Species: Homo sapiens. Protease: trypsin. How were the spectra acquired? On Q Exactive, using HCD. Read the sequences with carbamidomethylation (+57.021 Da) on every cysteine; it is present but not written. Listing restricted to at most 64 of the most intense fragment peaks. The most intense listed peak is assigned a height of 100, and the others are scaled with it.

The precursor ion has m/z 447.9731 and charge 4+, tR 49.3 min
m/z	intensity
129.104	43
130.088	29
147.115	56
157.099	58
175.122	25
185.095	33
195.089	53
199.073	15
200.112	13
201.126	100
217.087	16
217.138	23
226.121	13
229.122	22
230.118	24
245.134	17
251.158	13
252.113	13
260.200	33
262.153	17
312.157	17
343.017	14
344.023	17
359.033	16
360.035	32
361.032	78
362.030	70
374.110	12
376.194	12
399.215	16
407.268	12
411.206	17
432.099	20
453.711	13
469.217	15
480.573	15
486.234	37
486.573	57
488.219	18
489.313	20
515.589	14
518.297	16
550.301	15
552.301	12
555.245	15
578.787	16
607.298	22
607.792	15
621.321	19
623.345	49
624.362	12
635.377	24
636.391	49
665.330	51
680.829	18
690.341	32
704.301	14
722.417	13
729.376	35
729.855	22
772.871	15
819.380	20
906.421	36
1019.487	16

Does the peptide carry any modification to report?
Nope.

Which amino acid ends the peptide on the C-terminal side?
Arginine, R.

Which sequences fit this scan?
FPSPFGHLSEGFSHSR, probability 99%

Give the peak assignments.
175.122 y1
200.112 y3²⁺
217.138 a2
245.134 b2
262.153 y2
399.215 y3
411.206 b4-H2O
453.711 y8²⁺
469.217 y4-NH3
486.234 y4
486.573 y13³⁺
515.589 y14³⁺
552.301 int(PFGHL)
578.787 y10²⁺
607.298 y11²⁺
680.829 y12²⁺
690.341 y6
772.871 y14²⁺
819.380 y7
906.421 y8
1019.487 y9